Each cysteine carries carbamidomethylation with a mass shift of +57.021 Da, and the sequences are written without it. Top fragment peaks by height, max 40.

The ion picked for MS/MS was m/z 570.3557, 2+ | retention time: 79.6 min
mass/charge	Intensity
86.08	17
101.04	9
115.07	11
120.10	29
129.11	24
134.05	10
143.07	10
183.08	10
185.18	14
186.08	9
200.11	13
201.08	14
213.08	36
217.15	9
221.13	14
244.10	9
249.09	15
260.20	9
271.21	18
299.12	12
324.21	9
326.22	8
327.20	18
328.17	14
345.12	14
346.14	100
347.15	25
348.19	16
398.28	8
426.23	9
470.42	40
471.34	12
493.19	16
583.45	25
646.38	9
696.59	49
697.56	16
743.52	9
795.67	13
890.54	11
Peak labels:
- 260.20: y2 +LK
- 470.42: y4 +PL
- 583.45: y5 +L
- 696.59: y6 +I
- 795.67: y7 +V
- 398.28: y7++
- 129.11: b2 +GA
- 244.10: b3 +D
- 345.12: b4 +T
- 327.20: b4-H2O
- 426.23: b5-H2O
- 101.04: a2
- 86.08: immonium L/I
- 471.34: y4 iso1
- 697.56: y6 iso1
Suggested sequence: GADTVILPLLK, 0.99
Chemical formula: C53H94N12O15 | Theoretical neutral mass: 1138.6962 Da | Precursor mass error: +0.6 ppm | Share of listed intensity explained: 38% | Bond coverage: 7 of 10 | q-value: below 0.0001 | Source protein: P-type phospholipid transporter (TGME49_247690, A0A125YTQ9) | Position in protein: 1074-1084 | Protein's organism: Toxoplasma gondii | Order not shown by the fragments: G1-A2, P8-L9, L10-K11

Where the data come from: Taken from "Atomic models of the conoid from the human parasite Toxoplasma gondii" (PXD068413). Derived from Toxoplasma gondii. Cleaved with trypsin. Measured on Orbitrap Eclipse. Fragment tolerance: 0.5 m/z.